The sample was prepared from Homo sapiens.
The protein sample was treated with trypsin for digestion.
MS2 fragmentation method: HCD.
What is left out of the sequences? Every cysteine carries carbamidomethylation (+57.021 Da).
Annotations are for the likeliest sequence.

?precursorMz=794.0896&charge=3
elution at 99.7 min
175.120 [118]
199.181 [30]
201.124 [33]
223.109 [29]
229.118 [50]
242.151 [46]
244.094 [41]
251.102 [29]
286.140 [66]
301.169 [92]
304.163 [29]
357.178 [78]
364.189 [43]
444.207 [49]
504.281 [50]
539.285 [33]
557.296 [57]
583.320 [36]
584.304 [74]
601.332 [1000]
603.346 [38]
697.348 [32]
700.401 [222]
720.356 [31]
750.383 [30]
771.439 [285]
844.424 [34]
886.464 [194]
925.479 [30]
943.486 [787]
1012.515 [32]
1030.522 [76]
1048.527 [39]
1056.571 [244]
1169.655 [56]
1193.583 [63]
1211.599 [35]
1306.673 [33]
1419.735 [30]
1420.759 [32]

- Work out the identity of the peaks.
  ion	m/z
y1	175.120
y2	304.163
y4	504.281
y5	601.332
y5 2+	301.169
y6	700.401
y7	771.439
y8	886.464
y9	943.486
y10	1056.571
y11	1169.655
b3	242.151
b4	357.178
b5	444.207
b6	557.296
b11	1048.527
b12	1211.599
y5-H2O	583.320
y5-NH3	584.304
y9-H2O	925.479
b6-H2O	539.285
b8-H2O	697.348
b9-H2O	844.424
b11-H2O	1030.522
b12-H2O	1193.583
b13-H2O	1306.673
internal SL	201.124
internal SY-CO	223.109
internal LD	229.118
internal GDA	244.094
internal SY	251.102
internal LGD	286.140
internal SYL	364.189

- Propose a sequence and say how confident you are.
  GALDSLGTFVSYLLGDAVPTVER (confidence 90%)

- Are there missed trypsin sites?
  None were missed.

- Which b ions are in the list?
  b3, b4, b5, b6, b11 and b12.

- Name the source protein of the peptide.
  Apolipoprotein B receptor (APOBR, Q0VD83), residues 17 to 39.

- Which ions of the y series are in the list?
  y1, y2, y4, y5, y6, y7, y8, y9, y10 and y11.